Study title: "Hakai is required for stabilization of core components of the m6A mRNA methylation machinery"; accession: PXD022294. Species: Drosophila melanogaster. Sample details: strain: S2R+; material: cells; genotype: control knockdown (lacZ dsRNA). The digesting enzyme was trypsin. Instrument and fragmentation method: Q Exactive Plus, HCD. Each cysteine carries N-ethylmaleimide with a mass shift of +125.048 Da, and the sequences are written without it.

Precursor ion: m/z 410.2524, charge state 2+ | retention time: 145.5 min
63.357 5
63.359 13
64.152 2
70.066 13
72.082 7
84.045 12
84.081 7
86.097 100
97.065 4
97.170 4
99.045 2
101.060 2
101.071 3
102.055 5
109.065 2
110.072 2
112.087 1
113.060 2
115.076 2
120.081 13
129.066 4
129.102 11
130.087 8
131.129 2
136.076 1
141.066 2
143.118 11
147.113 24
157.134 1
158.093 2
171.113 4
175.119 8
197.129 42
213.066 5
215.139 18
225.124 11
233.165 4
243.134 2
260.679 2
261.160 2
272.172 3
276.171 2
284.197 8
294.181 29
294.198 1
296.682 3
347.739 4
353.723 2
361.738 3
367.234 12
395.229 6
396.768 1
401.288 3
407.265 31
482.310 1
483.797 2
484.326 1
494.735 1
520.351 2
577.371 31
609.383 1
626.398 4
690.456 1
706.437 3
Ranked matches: {"ELGLLFK": "99%"}
Error: +0.1 ppm
Intensity explained: 66%
Backbone bonds with an ion: 6 of 6
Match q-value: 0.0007
Species: Drosophila melanogaster
Measured neutral mass: 818.490 Da
Explained peaks:
63.357 5 unassigned
63.359 13 unassigned
64.152 2 unassigned
70.066 13 unassigned
72.082 7 unassigned
84.045 12 Imm-E-H2O
84.081 7 Imm-K-NH3
86.097 100 Imm-L/I
97.065 4 unassigned
97.170 4 unassigned
99.045 2 unassigned
101.060 2 unassigned
101.071 3 unassigned
102.055 5 a1
109.065 2 unassigned
110.072 2 unassigned
112.087 1 unassigned
113.060 2 unassigned
115.076 2 unassigned
120.081 13 Imm-F
129.066 4 unassigned
129.102 11 y1-H2O
130.087 8 y1-NH3
131.129 2 unassigned
136.076 1 unassigned
141.066 2 unassigned
143.118 11 internal LG-CO
147.113 24 y1
157.134 1 unassigned
158.093 2 unassigned
171.113 4 internal LG
175.119 8 unassigned
197.129 42 unassigned
213.066 5 unassigned
215.139 18 a2
225.124 11 b2-H2O
233.165 4 internal LF-CO
243.134 2 b2
260.679 2 y4 2+
261.160 2 internal LF
272.172 3 unassigned
276.171 2 y2-H2O
284.197 8 internal LGL
294.181 29 y2
294.198 1 unassigned
296.682 3 unassigned
347.739 4 unassigned
353.723 2 unassigned
361.738 3 unassigned
367.234 12 unassigned
395.229 6 b4-H2O
396.768 1 unassigned
401.288 3 unassigned
407.265 31 y3
482.310 1 unassigned
483.797 2 unassigned
484.326 1 unassigned
494.735 1 unassigned
520.351 2 y4
577.371 31 y5
609.383 1 unassigned
626.398 4 unassigned
690.456 1 y6
706.437 3 unassigned